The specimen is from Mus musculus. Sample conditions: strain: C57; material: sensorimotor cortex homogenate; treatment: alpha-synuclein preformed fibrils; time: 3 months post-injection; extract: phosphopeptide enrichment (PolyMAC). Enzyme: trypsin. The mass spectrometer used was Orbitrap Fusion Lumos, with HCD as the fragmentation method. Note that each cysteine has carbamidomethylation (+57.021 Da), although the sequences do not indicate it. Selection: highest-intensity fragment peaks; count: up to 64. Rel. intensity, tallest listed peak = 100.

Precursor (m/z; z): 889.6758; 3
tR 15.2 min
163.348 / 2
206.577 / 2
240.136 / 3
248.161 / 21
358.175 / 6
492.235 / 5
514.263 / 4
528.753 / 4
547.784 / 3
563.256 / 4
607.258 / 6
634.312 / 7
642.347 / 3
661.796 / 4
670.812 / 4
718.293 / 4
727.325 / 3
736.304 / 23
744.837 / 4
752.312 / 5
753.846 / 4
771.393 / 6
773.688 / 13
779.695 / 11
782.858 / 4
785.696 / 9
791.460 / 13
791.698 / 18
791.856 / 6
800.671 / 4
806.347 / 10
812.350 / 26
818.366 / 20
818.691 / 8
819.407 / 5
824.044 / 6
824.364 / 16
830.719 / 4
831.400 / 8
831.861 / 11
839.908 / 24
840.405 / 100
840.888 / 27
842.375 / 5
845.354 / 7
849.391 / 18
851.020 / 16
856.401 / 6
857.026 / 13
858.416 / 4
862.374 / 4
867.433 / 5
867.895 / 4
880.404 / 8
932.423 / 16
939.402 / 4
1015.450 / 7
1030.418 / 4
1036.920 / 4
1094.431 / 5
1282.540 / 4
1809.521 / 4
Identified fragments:
mz,ion
840.405,b8-H2O
736.304,y6
248.161,y2
849.391,y7
932.423,y8-H3PO4
857.026,p-H3PO4 3+
358.175,b3
771.393,b7
607.258,y5
492.235,y4
718.293,y6-H2O
514.263,b5
528.753,b10-H3PO4 2+
858.416,b8
1030.418,y8
642.347,b6
Likeliest peptide: KNDGVKESS[+79.9663]ES[+79.9663]TNTT[+79.9663]IEDEDTK
Assignment confidence: 20%
Alternatives: KNDGVKES[+79.9663]SES[+79.9663]TNTT[+79.9663]IEDEDTK, probability 20%; KNDGVKESS[+79.9663]EST[+79.9663]NTT[+79.9663]IEDEDTK, probability 10%; KNDGVKES[+79.9663]SEST[+79.9663]NTT[+79.9663]IEDEDTK, probability 10%
The doubt is over which residue is modified.
Observed mass: 2666.006 Da